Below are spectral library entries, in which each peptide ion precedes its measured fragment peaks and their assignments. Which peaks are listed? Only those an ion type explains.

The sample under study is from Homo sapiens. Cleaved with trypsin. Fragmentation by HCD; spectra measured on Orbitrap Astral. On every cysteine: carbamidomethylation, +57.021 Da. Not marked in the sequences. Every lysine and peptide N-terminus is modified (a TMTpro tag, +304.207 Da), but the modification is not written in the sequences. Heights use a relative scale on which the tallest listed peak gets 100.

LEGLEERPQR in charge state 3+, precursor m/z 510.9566
112.086:27(R-NH3 immonium) 158.091:8(y1-NH3) 175.119:80(y1) 226.117:16(internal PQ)
278.669:30(y4++) 286.149:11(y2-NH3) 305.213:9(intact tag) 334.183:14(y5-H2O++)
343.189:78(y5++) 382.221:8(y3-H2O) 383.203:19(y3-NH3) 390.308:8(a1)
400.229:100(y3) 418.299:49(b1) 492.763:53(y8++) 505.283:9(p-NH3+++)
519.349:8(a2) 539.305:22(y4-NH3) 547.341:15(b2) 557.289:15(y9++)
566.316:34(b7++) 604.361:56(b3) 668.347:29(y5-NH3) 685.364:49(y5)
689.451:9(a4) 717.442:16(b4) 797.385:31(y6-NH3) 846.488:23(b5)
967.495:29(y8-NH3) 984.520:17(y8) 1095.557:8(y9-H2O) 1096.539:76(y9-NH3)
1113.561:11(y9)
Match confidence: 0.99